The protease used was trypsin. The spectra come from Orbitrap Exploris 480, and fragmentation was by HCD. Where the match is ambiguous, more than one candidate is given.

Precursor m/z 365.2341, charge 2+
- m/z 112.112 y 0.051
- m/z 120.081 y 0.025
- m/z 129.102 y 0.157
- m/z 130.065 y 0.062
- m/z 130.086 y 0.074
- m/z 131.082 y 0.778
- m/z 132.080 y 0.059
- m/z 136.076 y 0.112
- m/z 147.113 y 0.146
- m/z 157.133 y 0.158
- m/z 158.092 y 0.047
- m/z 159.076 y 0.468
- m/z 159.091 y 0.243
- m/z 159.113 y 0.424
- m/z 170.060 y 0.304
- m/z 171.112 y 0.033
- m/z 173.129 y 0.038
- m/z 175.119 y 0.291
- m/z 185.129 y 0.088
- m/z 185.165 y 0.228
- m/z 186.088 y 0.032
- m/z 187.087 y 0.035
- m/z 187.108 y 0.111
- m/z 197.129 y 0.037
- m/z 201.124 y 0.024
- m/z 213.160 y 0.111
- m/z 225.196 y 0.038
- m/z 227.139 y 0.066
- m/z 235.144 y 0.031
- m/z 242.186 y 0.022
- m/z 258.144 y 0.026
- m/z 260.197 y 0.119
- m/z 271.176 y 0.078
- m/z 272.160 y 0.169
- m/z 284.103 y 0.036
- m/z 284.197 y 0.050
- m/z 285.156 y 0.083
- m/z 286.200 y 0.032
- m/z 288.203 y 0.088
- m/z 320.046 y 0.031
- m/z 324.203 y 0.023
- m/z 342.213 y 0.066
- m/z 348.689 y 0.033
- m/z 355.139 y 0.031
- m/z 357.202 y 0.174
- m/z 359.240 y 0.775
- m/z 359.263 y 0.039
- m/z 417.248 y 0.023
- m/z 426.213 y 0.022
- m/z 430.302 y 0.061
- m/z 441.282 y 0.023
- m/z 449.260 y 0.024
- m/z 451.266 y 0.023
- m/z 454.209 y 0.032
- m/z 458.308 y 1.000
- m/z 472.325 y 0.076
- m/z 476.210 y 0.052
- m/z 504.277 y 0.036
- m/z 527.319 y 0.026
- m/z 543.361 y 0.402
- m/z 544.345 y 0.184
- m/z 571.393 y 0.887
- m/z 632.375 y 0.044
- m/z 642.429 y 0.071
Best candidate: SALVALR
Conf.: confident
Next best: none
Theoretical neutral mass: 728.4545 Da
Precursor error: -1.1 ppm
Bond coverage: 6 of 6
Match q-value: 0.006
Measured neutral mass: 728.454 Da
Labelled peaks:
mz,ion
131.082,a2
157.133,int(AL-CO)
158.092,y1-NH3
159.076,b2
171.112,int(VA)
175.119,y1
185.129,int(AL)
185.165,int(LV-CO)
213.160,int(LV)
271.176,y2-NH3
272.160,b3
284.197,int(ALV)
286.200,y5++
288.203,y2
342.213,y3-NH3
359.240,y3
441.282,y4-NH3
458.308,y4
571.393,y5
642.429,y6